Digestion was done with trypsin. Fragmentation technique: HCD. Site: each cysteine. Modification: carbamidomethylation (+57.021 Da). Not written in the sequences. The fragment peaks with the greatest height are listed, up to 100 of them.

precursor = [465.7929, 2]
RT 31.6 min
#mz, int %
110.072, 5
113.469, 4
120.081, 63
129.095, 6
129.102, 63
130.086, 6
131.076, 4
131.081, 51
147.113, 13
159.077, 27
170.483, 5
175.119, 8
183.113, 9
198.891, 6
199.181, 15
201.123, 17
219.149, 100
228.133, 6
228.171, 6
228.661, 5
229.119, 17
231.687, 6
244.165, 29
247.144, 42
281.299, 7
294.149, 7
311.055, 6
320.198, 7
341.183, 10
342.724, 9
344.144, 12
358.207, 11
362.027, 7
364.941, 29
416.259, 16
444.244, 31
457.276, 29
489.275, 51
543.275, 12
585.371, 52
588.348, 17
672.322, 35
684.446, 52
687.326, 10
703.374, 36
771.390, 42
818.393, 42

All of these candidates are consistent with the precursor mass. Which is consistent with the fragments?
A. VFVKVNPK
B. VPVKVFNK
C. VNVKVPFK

The answer is VFVKVNPK, option A.

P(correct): 0.99
Matched peaks:
m/z 147.113: y1
m/z 244.165: y2
m/z 358.207: y3
m/z 457.276: y4
m/z 585.371: y5
m/z 684.446: y6
m/z 342.724: y6++
m/z 416.259: y7++
m/z 247.144: b2
m/z 129.102: y1-H2O
m/z 130.086: y1-NH3
m/z 341.183: y3-NH3
m/z 219.149: a2
m/z 228.171: int. VK
m/z 120.081: imm F